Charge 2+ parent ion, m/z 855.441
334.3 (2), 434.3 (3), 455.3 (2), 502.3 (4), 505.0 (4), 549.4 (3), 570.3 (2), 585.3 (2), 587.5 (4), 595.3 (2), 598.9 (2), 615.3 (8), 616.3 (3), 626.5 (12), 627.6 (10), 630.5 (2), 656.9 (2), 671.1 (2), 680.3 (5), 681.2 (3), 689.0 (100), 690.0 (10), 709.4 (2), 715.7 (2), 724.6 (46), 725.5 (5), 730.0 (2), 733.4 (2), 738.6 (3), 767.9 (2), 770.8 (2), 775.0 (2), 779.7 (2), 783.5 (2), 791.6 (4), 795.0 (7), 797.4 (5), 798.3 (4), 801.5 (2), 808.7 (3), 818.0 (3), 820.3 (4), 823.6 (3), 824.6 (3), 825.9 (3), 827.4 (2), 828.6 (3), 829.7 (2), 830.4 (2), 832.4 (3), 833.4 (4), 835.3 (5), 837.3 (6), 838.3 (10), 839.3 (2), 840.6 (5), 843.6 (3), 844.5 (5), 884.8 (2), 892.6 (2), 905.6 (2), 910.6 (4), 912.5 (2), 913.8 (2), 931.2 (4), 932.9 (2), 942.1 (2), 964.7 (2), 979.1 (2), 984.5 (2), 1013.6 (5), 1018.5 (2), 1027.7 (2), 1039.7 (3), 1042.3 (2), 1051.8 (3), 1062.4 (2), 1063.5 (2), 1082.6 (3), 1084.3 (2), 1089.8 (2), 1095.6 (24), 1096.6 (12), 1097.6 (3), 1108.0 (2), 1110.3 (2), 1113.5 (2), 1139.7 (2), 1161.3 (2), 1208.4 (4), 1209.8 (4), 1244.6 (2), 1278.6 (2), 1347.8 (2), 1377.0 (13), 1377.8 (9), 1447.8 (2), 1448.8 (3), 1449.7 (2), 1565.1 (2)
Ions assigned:
| m/z | ion |
|---|---|
| 689.0 | y13 2+ |
| 724.6 | y14 2+ |
| 1095.6 | y10 |
| 1096.6 | y10 iso1 |
| 615.3 | b6 |
| 797.4 | y7 |
| 502.3 | b5 |
| 616.3 | b6 iso1 |
| 434.3 | y4 |
| 549.4 | y5 |
| 1448.8 | b14 |
| 1447.8 | y14 |
| 1449.7 | b14 iso1 |
| 334.3 | b3 |
Interpretation: YVAPAIGQLTFDATDK
Probability: 0.99
Modifications: none; Backbone bonds with an ion: 8 of 15; Precursor neutral mass: 1708.867 Da

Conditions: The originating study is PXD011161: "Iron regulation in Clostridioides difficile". Sample species: Clostridioides difficile 050-P50-2011. Sample conditions: material: cells (cytoplasmic proteome); genotype: wild type; treatment: low iron; dose: 0.2 µM iron; time: exponential growth phase; medium: Clostridium difficile minimal medium (CDMM). The digesting enzyme was trypsin. Recorded with CID fragmentation (instrument: LTQ Orbitrap Elite). MS2 resolution: low (0.5 m/z tolerance).